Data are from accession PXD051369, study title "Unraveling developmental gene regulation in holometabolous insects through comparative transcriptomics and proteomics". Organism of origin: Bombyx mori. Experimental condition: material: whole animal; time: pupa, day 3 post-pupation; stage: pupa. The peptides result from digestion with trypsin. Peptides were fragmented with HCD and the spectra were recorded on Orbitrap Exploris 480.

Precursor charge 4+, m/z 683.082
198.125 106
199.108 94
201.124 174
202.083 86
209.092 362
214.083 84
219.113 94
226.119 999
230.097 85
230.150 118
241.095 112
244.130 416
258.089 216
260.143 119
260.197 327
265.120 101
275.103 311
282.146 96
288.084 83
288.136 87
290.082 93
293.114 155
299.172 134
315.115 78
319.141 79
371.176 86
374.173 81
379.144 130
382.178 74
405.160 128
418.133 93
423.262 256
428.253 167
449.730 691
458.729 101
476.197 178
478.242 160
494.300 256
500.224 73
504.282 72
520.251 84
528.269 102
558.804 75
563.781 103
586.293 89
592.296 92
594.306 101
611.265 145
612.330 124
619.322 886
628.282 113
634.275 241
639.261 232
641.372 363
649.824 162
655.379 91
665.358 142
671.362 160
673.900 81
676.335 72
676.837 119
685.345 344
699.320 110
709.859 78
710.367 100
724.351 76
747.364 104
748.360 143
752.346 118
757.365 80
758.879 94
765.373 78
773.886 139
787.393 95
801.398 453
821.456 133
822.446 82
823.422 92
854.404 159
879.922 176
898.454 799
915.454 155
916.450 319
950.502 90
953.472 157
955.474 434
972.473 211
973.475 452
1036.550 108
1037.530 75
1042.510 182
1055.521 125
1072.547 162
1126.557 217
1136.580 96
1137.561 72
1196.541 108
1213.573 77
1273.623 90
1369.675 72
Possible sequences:
* DKPTTKPIC[+57.0215]EQAFGNSGPC[+57.0215]FAYIK (0.99)
Mods: carbamidomethylation on C9 and carbamidomethylation on C19; Elemental formula: C121H185N31O37S2; Monoisotopic mass: 2728.2989 Da; Backbone bonds with an ion: 13 of 23; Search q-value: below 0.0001
Annotated peaks: 226.119 is b2-H2O, 898.454 is y7, 449.730 is y7²⁺, 801.398 is y6, 955.474 is y8, 244.130 is b2, 641.372 is y5, 685.345 is b12²⁺, 260.197 is y2, 916.450 is b17²⁺, 494.300 is y4, 423.262 is y3, 639.261 is int. PC[+57.0215]FAY, 1042.510 is y9, 476.197 is int. PC[+57.0215]FA, 428.253 is int. KPTT, 649.824 is b11²⁺, 478.242 is y8²⁺, 379.144 is int. C[+57.0215]FA, 405.160 is int. PC[+57.0215]F, 676.837 is b12-NH3²⁺, 752.346 is int. PC[+57.0215]FAYI, 230.150 is int. TK, 628.282 is int. PIC[+57.0215]EQ, 699.320 is int. PIC[+57.0215]EQA, 1196.541 is y11-NH3, 787.393 is b14²⁺, 199.108 is int. PT, 758.879 is b13²⁺, 219.113 is int. AF, 290.082 is int. C[+57.0215]E, 592.296 is b16³⁺, 202.083 is int. NS, 371.176 is int. PIC[+57.0215], 319.141 is int. FGN, 315.115 is int. GPC[+57.0215], 1213.573 is y11, 382.178 is int. FAY, 500.224 is int. PIC[+57.0215]E, 676.335 is b12-H2O²⁺, 1369.675 is b12